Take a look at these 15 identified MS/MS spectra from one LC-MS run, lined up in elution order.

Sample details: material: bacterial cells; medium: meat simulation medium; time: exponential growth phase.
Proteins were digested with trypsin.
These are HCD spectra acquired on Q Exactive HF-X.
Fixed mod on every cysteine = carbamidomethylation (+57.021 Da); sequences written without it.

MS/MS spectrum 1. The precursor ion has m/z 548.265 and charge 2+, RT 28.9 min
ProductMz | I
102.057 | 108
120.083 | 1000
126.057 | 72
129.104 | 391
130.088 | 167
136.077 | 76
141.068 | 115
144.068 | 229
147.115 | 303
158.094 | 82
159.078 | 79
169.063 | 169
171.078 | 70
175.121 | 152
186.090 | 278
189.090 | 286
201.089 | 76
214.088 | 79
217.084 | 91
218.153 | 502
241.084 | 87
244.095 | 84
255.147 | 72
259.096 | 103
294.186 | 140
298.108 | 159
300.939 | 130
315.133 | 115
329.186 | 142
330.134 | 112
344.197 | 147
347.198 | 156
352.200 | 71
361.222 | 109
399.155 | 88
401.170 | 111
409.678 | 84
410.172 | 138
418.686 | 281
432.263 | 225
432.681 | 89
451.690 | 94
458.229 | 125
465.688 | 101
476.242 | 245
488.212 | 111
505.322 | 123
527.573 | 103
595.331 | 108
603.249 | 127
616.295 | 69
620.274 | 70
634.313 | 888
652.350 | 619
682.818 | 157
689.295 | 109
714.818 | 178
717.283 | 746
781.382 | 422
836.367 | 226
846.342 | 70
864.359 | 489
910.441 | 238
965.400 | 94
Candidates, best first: {"ANEEGYASVR": "99%"}
Observed mass: 1094.515 Da
Stretches of unproven order: A1-N2, S8-V9
Ions assigned:
102.057 → imm E
136.077 → imm Y
158.094 → a2
169.063 → b2-NH3
175.121 → y1
186.090 → b2
298.108 → b3-NH3
315.133 → b3
344.197 → y3-NH3
361.222 → y3
432.263 → y4
595.331 → y5
652.350 → y6
717.283 → b7-H2O
781.382 → y7
910.441 → y8
Probably co-isolated: DTDRDNFM[+15.9949]SAEEAK/3 at m/z 548.91, with y1 147.115, b2 217.084, y2 218.153, y3 347.198, y4 476.242, b5 603.249, y6 634.313, b7 864.359

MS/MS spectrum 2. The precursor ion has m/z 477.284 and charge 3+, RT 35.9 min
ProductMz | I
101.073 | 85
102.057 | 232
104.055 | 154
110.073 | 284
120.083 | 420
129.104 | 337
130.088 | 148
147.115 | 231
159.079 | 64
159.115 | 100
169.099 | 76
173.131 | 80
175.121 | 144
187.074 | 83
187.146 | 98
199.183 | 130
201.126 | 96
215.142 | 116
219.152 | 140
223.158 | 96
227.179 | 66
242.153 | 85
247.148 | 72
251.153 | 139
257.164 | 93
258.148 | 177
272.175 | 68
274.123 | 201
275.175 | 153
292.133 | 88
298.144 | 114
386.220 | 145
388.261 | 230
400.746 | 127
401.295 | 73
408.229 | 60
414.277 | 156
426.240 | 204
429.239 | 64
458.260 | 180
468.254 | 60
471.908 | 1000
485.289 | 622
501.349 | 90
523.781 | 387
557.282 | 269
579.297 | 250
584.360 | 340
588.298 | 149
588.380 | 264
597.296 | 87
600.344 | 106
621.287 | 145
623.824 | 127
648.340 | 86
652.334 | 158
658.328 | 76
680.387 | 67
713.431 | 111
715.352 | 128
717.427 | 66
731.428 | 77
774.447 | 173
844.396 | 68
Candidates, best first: {"HLITTAIEHPAVK": "90%"}
Observed mass: 1428.830 Da
Stretches of unproven order: H1-L2, I3-H9, A11-V12
Ions assigned:
110.073 → imm H
130.088 → y1-NH3
147.115 → y1
159.115 → y3^2
223.158 → a2
251.153 → b2
414.277 → y4

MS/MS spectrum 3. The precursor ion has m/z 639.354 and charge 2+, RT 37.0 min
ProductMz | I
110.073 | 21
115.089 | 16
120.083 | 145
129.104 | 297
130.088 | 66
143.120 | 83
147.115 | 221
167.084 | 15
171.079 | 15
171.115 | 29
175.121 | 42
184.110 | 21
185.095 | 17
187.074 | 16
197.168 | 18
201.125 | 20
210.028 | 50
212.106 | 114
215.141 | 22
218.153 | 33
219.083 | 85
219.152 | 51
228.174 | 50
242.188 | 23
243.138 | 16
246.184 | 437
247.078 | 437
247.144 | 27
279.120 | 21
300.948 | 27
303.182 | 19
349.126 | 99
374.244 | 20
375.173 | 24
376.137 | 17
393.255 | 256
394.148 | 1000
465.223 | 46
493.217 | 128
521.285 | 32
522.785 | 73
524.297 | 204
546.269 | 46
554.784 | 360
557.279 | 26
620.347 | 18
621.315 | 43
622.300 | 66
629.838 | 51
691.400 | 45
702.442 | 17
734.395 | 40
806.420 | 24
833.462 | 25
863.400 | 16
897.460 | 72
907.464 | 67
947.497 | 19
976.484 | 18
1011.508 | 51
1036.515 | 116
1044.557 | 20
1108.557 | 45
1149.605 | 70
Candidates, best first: {"KLETDQFIQR": "90%"}
Observed mass: 1276.693 Da
Stretches of unproven order: Q6-I8
Ions assigned:
120.083 → imm F
175.121 → y1
242.188 → b2
303.182 → y2
691.400 → y5
806.420 → y6
907.464 → y7
1036.515 → y8
1149.605 → y9
Probably co-isolated: AVPNYNVM[+15.9949]GVAK/2 at m/z 639.84, with y1 147.115, b2 171.115, y2 218.153, y4 374.244, y5 521.285, y6 620.347, y7 734.395, y8 897.460, y9 1011.508, y10 1108.557

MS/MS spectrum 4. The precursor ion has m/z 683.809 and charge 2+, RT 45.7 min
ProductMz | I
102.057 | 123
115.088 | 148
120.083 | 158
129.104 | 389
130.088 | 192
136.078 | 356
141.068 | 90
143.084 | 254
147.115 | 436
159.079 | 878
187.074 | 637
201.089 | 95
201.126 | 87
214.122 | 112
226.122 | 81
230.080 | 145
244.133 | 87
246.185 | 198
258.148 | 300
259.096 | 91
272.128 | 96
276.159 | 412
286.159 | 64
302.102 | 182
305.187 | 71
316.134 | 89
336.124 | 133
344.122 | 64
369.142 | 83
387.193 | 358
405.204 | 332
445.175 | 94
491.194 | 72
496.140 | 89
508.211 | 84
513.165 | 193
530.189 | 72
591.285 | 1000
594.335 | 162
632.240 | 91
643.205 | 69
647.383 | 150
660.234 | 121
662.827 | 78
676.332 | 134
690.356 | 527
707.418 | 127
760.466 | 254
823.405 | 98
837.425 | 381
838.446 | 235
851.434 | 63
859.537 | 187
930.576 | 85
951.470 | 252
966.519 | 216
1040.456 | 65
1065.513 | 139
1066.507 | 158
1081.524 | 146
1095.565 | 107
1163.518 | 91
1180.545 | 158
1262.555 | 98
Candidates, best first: {"DADNNFVWEEK": "99%"}
Observed mass: 1365.603 Da
Stretches of unproven order: D1-A2
Ions assigned:
102.057 → imm E
120.083 → imm F
129.104 → y1-H2O
130.088 → y1-NH3
147.115 → y1
159.079 → a2
187.074 → b2
230.080 → internal DN
258.148 → y2-H2O
259.096 → internal EE
276.159 → y2
286.159 → internal VW
302.102 → b3
316.134 → internal WE
387.193 → y3-H2O
405.204 → y3
445.175 → internal WEE
491.194 → internal DNNF
513.165 → b5-NH3
530.189 → b5
591.285 → y4
660.234 → b6-NH3
690.356 → y5
837.425 → y6
951.470 → y7
1065.513 → y8
1066.507 → y8 13C
1163.518 → y9-NH3
1180.545 → y9
Probably co-isolated: AAEEGAMIANYVK/2 at m/z 683.85, with b2 143.084, y2 246.185, b3 272.128, y5 594.335, y6 707.418, y9 966.519, y10 1095.565

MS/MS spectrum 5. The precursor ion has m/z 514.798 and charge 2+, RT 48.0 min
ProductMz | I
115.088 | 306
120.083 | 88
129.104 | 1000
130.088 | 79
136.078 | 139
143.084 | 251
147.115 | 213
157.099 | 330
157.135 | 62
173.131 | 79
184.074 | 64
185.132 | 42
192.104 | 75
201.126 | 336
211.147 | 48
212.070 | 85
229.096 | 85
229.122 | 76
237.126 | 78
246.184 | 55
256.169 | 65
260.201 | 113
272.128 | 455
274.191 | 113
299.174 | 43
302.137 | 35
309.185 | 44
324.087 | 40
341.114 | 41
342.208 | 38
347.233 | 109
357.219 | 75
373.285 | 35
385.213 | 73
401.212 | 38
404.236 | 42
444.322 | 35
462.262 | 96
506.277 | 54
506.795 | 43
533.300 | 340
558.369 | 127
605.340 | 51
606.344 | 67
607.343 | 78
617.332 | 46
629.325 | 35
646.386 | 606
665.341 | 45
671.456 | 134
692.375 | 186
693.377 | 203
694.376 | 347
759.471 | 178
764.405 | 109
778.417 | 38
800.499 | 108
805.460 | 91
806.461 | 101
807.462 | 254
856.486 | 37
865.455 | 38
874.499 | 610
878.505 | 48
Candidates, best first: {"NNELNALLK": "90%"}
Observed mass: 1027.581 Da
Stretches of unproven order: none
Ions assigned:
129.104 → y1-H2O
130.088 → y1-NH3
147.115 → y1
212.070 → b2-NH3
229.096 → b2
260.201 → y2
341.114 → b3-NH3
373.285 → y3
444.322 → y4
558.369 → y5
671.456 → y6
800.499 → y7
865.455 → b8-NH3
Probably co-isolated: GVDILADTVK/2 at m/z 515.80, with b2 157.099, y2 246.184, b3 272.128, y3 347.233, b4 385.213, y4 462.262, y5 533.300, y6 646.386, y7 759.471, y8 874.499

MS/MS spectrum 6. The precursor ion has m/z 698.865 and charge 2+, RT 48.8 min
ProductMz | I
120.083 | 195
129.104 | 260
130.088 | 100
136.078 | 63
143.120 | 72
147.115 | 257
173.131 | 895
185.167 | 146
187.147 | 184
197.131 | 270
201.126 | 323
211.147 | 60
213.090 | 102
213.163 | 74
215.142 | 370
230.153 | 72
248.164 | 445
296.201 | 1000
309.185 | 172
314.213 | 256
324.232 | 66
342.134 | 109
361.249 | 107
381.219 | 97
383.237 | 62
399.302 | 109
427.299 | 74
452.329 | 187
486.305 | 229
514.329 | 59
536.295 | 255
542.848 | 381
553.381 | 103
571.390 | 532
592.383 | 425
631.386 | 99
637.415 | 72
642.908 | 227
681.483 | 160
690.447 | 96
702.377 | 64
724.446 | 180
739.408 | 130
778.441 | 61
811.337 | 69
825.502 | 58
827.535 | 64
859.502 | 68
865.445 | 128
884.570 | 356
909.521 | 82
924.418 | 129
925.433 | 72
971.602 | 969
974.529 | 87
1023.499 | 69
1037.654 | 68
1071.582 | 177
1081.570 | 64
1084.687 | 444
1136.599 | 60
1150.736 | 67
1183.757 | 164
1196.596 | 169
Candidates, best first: {"SIDGDGLSTAVFSK": "90%"}
Observed mass: 1395.715 Da
Stretches of unproven order: S1-I2, G4-D5, G6-L7, S8-V11, F12-S13
Ions assigned:
120.083 → imm F
129.104 → y1-H2O
130.088 → y1-NH3
147.115 → y1
173.131 → a2
201.126 → b2
381.219 → y3
739.408 → y7
909.521 → y9
1081.570 → y11
1196.596 → y12
Probably co-isolated: SFM[+15.9949]DKGELVPDEVTNGIVK/3 at m/z 698.70, with y6 631.386, b7 811.337, y8 859.502, y9 974.529, b9 1023.499, y10 1071.582

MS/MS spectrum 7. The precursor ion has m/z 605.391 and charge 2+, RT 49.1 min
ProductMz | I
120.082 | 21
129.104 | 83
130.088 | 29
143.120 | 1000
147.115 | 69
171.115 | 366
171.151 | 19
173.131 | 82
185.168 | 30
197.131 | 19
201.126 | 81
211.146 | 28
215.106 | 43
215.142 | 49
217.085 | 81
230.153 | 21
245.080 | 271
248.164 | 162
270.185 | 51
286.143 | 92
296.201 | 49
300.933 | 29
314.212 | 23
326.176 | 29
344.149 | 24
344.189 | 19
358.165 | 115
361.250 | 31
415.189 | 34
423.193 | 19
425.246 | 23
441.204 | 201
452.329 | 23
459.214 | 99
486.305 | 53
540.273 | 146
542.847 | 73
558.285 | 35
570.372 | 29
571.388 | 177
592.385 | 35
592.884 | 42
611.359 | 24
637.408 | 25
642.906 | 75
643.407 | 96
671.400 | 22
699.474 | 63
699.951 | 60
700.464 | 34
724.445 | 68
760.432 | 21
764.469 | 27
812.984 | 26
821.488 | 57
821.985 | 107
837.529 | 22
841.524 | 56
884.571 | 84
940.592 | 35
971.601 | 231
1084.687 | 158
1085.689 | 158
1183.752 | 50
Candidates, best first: {"VAVVGITPIVNK": "99%"}
Observed mass: 1208.767 Da
Stretches of unproven order: V1-A2, G5-T7, P8-N11
Ions assigned:
129.104 → y1-H2O
130.088 → y1-NH3
143.120 → a2
147.115 → y1
171.115 → b2
270.185 → b3
570.372 → y5
841.524 → y8
940.592 → y9
Probably co-isolated: AVDELTVISGQKPLITK/3 at m/z 604.70, with y2 248.164, b3 286.143, y3 361.250, b4 415.189, y5 571.388, y8 884.571, y9 971.601, y10 1084.687, y11 1183.752

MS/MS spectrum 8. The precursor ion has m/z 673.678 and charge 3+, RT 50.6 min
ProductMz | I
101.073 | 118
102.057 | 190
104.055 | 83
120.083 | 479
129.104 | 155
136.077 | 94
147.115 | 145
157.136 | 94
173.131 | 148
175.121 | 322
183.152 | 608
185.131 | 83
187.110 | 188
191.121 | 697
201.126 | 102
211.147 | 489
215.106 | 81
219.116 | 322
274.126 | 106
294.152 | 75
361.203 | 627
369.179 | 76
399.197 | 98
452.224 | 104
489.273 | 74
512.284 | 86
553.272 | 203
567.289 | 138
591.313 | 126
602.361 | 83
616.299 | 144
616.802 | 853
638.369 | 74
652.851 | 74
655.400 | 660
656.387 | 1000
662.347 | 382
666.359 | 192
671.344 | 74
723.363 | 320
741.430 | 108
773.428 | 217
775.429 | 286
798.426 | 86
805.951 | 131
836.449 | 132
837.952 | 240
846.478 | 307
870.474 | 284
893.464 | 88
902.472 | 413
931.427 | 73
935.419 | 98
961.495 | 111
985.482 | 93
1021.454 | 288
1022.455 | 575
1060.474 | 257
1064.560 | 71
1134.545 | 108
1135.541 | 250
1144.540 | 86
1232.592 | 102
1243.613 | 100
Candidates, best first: {"DVQKAEMEEIALADETVK": "90%"}
Observed mass: 2018.012 Da
Stretches of unproven order: D1-V2, Q3-E6, M7-E8, I10-A11, A13-V17
Ions assigned:
101.073 → imm Q
102.057 → imm E
104.055 → imm M
129.104 → y1-H2O
147.115 → y1
187.110 → a2
215.106 → b2
662.347 → y6
671.344 → b6
775.429 → y7
931.427 → b8
1060.474 → b9

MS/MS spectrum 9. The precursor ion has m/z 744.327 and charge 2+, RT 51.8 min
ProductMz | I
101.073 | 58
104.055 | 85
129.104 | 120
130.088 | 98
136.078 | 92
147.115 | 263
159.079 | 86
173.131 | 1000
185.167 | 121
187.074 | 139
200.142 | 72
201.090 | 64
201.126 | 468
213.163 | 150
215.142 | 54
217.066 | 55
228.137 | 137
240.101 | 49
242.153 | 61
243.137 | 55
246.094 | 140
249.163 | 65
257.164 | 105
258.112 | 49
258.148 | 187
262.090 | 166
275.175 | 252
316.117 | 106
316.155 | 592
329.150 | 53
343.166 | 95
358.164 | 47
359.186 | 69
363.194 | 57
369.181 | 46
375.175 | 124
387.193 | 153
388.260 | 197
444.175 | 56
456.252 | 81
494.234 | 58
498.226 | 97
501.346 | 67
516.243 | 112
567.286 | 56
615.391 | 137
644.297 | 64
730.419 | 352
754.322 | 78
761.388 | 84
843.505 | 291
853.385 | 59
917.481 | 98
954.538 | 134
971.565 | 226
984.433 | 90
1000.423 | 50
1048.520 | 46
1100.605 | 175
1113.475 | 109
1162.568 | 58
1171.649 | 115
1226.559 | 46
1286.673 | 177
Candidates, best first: {"M[+15.9949]NLEMVMEMTDK": "90%"}
Observed mass: 1486.639 Da
Stretches of unproven order: M1-N2, M7-E8, T10-D11
Ions assigned:
104.055 → imm M
129.104 → y1-H2O
130.088 → y1-NH3
147.115 → y1
262.090 → b2
363.194 → y3
375.175 → b3
494.234 → y4
754.322 → y6
853.385 → y7
984.433 → y8
1113.475 → y9
1226.559 → y10
Probably co-isolated: IVINMGVGDAVSNAK/2 at m/z 744.41, with b2 213.163, y8 761.388, y10 917.481, y11 1048.520, y12 1162.568

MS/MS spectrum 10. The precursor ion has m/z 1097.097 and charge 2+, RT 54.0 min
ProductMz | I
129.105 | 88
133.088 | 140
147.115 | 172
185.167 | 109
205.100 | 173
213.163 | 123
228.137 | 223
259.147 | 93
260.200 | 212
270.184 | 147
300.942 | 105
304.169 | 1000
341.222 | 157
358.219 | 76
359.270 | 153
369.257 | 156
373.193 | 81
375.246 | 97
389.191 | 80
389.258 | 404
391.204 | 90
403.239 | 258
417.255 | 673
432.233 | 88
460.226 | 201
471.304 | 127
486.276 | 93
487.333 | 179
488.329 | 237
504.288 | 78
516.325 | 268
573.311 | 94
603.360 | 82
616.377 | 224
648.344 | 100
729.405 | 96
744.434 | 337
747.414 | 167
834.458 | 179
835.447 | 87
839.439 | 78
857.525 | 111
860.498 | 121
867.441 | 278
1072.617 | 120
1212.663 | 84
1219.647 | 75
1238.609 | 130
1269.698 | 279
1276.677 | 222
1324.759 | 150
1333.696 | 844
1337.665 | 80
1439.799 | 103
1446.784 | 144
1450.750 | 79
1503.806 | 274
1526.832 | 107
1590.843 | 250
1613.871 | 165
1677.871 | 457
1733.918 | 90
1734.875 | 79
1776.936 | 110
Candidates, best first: {"FGVIVSSGIGGM[+15.9949]NTIQEQVIK": "99%"}
Observed mass: 2192.179 Da
Stretches of unproven order: F1-G2, N13-T14
Ions assigned:
129.105 → y1-H2O
147.115 → y1
185.167 → internal VI-CO
205.100 → b2
213.163 → internal VI
228.137 → internal QV
260.200 → y2
270.184 → internal GVI
304.169 → b3
341.222 → internal QVI
359.270 → y3
369.257 → internal GVIV
389.258 → a4
417.255 → b4
487.333 → y4
488.329 → a5
516.325 → b5
603.360 → b6
616.377 → y5
729.405 → b8-H2O
744.434 → y6
747.414 → b8
839.439 → y16^2
857.525 → y7
860.498 → b9
1072.617 → y9
1219.647 → y10
1269.698 → y12-CH4SO
1276.677 → y11
1333.696 → y12
1439.799 → y14-CH4SO
1446.784 → y13
1503.806 → y14
1526.832 → y15-CH4SO
1590.843 → y15
1613.871 → y16-CH4SO
1677.871 → y16
1776.936 → y17

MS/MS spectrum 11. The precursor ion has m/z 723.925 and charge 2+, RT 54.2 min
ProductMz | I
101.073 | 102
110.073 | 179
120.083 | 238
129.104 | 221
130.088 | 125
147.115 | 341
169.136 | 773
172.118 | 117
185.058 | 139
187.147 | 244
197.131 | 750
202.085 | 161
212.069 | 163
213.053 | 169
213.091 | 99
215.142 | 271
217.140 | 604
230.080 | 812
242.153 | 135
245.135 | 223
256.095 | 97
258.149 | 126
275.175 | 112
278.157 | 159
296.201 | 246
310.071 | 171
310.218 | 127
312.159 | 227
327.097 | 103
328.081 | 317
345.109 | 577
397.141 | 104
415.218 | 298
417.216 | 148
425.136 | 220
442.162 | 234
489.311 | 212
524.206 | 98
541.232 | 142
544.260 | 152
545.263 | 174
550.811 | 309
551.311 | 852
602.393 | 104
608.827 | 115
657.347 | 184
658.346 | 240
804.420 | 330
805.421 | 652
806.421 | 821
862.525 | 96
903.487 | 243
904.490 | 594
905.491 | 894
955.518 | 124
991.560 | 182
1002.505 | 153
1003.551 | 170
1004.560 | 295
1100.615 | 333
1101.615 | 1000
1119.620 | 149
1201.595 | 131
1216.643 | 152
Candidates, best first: {"LTIQEM[+15.9949]ILTLQK": "99%"}
Observed mass: 1445.835 Da
Stretches of unproven order: L1-T2, M6-I7, T9-L10
Ions assigned:
101.073 → imm Q
129.104 → y1-H2O
130.088 → y1-NH3
147.115 → y1
187.147 → a2
197.131 → b2-H2O
215.142 → b2
258.149 → y2-NH3
275.175 → y2
310.218 → b3-H2O
489.311 → y4
551.311 → y9-H2O^2
602.393 → y5
862.525 → y7
991.560 → y8
1101.615 → y9-H2O
1119.620 → y9
Probably co-isolated: DNDPVVFLEHMK/2 at m/z 722.36, with b2 230.080, y2 278.157, b3 345.109, y3 415.218, b4 442.162, b5 541.232, y4 544.260, y5 657.347, y6 804.420, y7 903.487

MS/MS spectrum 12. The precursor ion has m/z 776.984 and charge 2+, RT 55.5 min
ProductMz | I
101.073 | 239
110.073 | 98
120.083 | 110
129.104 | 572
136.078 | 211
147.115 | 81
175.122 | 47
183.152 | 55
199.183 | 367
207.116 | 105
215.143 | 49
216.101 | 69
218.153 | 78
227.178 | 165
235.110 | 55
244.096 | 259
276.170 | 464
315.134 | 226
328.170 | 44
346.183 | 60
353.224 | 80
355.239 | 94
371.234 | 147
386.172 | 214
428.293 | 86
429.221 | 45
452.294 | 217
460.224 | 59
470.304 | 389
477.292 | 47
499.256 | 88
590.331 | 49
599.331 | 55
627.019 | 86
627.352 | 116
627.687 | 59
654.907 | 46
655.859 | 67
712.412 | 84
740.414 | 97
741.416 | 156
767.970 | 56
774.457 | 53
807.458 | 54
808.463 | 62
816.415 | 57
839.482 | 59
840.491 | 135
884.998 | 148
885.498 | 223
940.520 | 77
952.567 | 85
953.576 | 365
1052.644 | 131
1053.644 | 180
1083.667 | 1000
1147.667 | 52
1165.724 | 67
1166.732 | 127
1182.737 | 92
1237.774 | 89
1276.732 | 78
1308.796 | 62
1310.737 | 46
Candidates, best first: {"ELKVPVIALSQLSR": "90%"}
Observed mass: 1551.953 Da
Stretches of unproven order: E1-K3, P5-I7, A8-L9, S10-S13
Ions assigned:
101.073 → imm Q
175.122 → y1
215.143 → a2
353.224 → b3-H2O
371.234 → b3
452.294 → b4-H2O
470.304 → b4
590.331 → y5
774.457 → y7
1083.667 → y10
1182.737 → y11
Probably co-isolated: NEAALVLVHVIDTR/2 at m/z 775.45, with b2 244.096, y2 276.170, b3 315.134, b4 386.172, b5 499.256, y6 740.414, y7 839.482, y8 952.567

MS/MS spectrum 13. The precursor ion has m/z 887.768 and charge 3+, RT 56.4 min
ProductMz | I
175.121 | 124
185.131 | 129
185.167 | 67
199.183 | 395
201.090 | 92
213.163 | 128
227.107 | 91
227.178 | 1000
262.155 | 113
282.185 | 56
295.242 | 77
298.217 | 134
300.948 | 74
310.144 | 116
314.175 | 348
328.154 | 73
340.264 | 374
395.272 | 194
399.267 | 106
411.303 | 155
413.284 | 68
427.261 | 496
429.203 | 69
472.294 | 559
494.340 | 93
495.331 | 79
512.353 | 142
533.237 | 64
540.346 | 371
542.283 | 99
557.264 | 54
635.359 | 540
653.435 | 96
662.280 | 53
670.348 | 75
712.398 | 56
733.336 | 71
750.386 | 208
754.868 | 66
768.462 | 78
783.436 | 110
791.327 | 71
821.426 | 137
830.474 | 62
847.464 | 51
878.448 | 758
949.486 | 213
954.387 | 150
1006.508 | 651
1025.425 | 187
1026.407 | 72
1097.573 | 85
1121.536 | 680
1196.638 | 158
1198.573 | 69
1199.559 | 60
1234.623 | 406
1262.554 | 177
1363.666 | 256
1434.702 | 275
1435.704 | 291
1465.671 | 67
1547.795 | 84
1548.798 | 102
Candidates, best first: {"KVTIYSFEEVPETIAYEEGEGDR": "90%"}
Observed mass: 2660.282 Da
Stretches of unproven order: K1-E9, P11-I14, G19-D22
Ions assigned:
175.121 → y1
533.237 → y5
662.280 → y6
733.336 → y13^2
791.327 → y7
954.387 → y8
1025.425 → y9
1097.573 → b9
1196.638 → b10
1465.671 → y13
Probably co-isolated: ILIAELDGAGADYPLSR/2 at m/z 887.48, with b2 227.178, y2 262.155, b3 340.264, b4 411.303, y4 472.294, b5 540.346, y5 635.359, b6 653.435, y6 750.386, b7 768.462, y7 821.426, y8 878.448, y9 949.486, y10 1006.508, y11 1121.536, y12 1234.623, y13 1363.666, y14 1434.702, y15 1547.795

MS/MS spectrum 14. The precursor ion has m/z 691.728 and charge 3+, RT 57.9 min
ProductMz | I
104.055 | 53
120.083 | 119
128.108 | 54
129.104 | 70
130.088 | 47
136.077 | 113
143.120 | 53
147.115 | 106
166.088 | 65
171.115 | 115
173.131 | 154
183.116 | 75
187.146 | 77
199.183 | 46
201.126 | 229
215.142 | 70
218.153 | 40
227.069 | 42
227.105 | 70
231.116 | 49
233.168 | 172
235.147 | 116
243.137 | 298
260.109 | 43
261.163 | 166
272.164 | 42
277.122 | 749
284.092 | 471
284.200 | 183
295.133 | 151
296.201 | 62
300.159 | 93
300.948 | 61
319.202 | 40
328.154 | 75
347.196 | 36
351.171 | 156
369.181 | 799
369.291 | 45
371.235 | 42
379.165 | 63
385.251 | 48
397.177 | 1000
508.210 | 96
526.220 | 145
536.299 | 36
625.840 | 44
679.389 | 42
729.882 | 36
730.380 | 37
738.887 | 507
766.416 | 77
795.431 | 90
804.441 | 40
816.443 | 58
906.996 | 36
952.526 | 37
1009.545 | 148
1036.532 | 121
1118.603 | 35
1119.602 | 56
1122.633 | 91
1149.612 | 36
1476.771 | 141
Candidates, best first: {"VTIGLIPETIGYHFNVTAK": "99%"}
Observed mass: 2072.162 Da
Stretches of unproven order: V1-T2, I3-G4, P7-E8, G11-Y12, F14-V16
Ions assigned:
120.083 → imm F
129.104 → y1-H2O
130.088 → y1-NH3
136.077 → imm Y
147.115 → y1
173.131 → a2
183.116 → b2-H2O
201.126 → b2
218.153 → y2
272.164 → internal TIG
284.200 → internal IGL
296.201 → b3-H2O
319.202 → y3
328.154 → internal PET
371.235 → b4
385.251 → internal TIGL
625.840 → y11^2
679.389 → y6
729.882 → y13-H2O^2
730.380 → y13-NH3^2
738.887 → y13^2
795.431 → y14^2
816.443 → y7
1036.532 → y9
1149.612 → y10
1476.771 → y13

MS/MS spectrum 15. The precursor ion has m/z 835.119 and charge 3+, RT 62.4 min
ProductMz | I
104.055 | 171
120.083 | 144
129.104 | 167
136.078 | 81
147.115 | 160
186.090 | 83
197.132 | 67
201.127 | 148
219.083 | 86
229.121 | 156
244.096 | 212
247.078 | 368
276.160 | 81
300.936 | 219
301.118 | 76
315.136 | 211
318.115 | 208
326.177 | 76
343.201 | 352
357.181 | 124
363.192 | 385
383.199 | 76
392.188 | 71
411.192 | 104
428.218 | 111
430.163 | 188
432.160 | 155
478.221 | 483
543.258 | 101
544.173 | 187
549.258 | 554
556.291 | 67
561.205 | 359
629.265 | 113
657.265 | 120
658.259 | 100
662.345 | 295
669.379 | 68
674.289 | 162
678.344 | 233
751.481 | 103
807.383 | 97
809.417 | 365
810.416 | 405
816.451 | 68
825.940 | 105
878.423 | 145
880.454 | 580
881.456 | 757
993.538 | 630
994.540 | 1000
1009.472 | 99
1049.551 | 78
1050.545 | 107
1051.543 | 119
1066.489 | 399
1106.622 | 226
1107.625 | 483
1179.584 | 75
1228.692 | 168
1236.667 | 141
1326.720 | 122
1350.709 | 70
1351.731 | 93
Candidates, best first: {"IAKLPEVPVFETIGMAEPWGYR": "90%"}
Observed mass: 2502.335 Da
Stretches of unproven order: I1-V7, P8-T12, P18-R22
Ions assigned:
104.055 → imm M
120.083 → imm F
136.078 → imm Y
678.344 → y5
751.481 → b7
807.383 → y6
878.423 → y7
1009.472 → y8
1066.489 → y9
1179.584 → y10